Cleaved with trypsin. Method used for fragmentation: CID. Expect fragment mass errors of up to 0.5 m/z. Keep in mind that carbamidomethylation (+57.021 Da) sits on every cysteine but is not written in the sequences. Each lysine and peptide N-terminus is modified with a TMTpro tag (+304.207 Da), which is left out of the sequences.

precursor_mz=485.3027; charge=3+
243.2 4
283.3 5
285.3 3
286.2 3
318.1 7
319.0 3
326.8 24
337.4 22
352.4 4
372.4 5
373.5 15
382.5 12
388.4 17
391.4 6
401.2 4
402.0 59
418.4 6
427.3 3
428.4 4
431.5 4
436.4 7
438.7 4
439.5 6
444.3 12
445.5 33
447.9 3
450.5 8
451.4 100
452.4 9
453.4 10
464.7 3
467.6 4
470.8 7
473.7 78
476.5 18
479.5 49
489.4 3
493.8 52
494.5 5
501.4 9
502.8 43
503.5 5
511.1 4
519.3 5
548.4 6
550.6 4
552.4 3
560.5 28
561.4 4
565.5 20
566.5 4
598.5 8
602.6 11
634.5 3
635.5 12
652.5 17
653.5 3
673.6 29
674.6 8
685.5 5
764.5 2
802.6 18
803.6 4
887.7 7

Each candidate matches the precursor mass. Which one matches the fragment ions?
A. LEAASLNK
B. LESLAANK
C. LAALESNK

C (LAALESNK). b and y ions with a match: 4 for A, 6 for B and 12 for C.

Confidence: 0.99
Peak annotations:
326.8: y3++
337.4: b4++
382.5: y4-H2O++
391.4: y4++
402.0: b5++
418.4: b1
445.5: b6++
447.9: y5++
451.4: y1
452.4: y1 isotope
479.5: p-H2O+++
489.4: b2
502.8: b7++
548.4: y2-NH3
560.5: b3
561.4: b3 isotope
565.5: y2
566.5: y2 isotope
635.5: y3-NH3
652.5: y3
653.5: y3 isotope
673.6: b4
674.6: b4 isotope
802.6: b5
803.6: b5 isotope